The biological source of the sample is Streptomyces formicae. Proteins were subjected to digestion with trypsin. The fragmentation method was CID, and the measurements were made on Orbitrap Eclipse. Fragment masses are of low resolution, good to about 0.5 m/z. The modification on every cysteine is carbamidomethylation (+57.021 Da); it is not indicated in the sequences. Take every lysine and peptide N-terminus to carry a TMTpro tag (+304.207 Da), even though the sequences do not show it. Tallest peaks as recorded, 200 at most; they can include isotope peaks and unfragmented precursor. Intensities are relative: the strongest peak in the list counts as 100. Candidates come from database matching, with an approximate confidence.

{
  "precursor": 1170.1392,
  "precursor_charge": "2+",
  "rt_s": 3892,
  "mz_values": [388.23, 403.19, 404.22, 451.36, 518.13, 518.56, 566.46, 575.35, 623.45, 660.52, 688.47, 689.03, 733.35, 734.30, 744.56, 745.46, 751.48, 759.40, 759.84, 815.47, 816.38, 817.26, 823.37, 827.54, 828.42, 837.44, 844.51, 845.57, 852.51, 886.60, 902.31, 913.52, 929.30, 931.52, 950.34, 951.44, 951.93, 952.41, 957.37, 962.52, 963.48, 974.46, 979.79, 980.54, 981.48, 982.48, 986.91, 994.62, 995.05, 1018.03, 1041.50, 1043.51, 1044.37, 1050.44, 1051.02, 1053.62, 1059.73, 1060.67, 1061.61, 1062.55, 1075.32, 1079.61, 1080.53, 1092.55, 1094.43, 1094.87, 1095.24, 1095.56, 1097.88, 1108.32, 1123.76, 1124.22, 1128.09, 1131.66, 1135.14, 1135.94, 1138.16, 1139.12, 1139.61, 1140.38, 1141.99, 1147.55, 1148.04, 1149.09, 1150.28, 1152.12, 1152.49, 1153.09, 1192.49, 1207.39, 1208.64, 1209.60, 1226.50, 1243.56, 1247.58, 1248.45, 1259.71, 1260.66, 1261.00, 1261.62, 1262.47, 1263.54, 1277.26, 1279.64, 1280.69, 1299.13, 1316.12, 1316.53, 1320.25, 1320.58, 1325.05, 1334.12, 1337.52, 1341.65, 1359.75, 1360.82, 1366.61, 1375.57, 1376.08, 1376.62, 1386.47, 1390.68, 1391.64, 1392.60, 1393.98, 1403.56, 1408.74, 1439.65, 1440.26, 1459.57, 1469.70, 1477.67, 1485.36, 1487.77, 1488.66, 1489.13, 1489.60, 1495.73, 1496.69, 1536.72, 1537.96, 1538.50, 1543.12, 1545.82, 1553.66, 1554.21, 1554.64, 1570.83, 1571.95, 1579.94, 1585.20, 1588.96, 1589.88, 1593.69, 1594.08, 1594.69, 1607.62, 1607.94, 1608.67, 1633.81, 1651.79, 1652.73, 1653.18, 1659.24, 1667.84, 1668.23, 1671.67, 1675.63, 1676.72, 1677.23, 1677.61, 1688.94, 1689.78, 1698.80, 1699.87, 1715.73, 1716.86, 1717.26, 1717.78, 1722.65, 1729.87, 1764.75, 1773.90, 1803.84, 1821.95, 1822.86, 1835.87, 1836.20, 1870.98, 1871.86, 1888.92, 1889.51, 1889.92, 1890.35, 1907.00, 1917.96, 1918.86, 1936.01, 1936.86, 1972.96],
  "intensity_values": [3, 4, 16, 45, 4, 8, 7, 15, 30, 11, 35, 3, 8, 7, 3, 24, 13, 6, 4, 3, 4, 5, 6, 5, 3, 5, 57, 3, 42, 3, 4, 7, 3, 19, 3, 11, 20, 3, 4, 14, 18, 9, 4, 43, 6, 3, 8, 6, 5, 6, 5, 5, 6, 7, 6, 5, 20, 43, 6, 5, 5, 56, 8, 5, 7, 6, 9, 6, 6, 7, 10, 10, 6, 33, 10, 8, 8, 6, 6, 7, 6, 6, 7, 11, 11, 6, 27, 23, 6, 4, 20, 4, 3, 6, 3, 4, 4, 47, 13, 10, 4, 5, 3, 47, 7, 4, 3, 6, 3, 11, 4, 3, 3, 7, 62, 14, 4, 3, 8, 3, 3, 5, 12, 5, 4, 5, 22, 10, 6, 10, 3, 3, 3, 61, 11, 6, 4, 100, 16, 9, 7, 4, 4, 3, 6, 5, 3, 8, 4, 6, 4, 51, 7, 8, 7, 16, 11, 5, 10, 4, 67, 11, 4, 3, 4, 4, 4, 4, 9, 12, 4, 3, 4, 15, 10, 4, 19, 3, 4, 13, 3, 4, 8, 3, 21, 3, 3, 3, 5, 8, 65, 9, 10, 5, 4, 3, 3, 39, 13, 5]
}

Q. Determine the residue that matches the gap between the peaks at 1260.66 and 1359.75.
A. Here the gap is 99.09, a match for valine (V) with its residue mass of 99.07.

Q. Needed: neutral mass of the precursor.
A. The calculation (m/z − 1.00728) × 2 returns 2338.264 Da.

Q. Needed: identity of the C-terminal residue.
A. Lysine, symbol K.

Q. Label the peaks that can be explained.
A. 451.36 (y1), 623.45 (y3), 751.48 (y4), 852.51 (y5), 980.54 (y6), 1079.61 (y7), 1208.64 (y8), 1279.64 (y9), 1408.74 (y10), 1495.73 (y11), 1594.69 (y12), 1651.79 (y13), 1821.95 (y15), 1936.01 (y16), 404.22 (b1), 575.35 (b3), 688.47 (b4), 745.46 (b5), 844.51 (b6), 931.52 (b7), 1060.67 (b8), 1131.66 (b9), 1260.66 (b10), 1359.75 (b11), 1487.77 (b12), 1588.96 (b13), 1716.86 (b14), 1773.90 (b15), 1888.92 (b16), 733.35 (y4-H2O), 962.52 (y6-H2O), 963.48 (y6-NH3), 1390.68 (y10-H2O), 1633.81 (y13-H2O), 1917.96 (y16-H2O), 827.54 (b6-NH3), 913.52 (b7-H2O), 1341.65 (b11-H2O), 1469.70 (b12-H2O), 1570.83 (b13-H2O), 1870.98 (b16-H2O), 660.52 (a4), 828.42 (b6-NH3 iso1), 845.57 (b6 iso1), 981.48 (y6 iso1), 1080.53 (y7 iso1), 1209.60 (y8 iso1), 1280.69 (y9 iso1), 1360.82 (b11 iso1), 1488.66 (b12 iso1), 1496.69 (y11 iso1), 1571.95 (b13-H2O iso1), 1589.88 (b13 iso1), 1652.73 (y13 iso1), 1822.86 (y15 iso1), 1918.86 (y16-H2O iso1), 1936.86 (y16 iso1)

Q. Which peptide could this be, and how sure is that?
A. {"VNGLGVSEAEVQTQGDK": 0.99}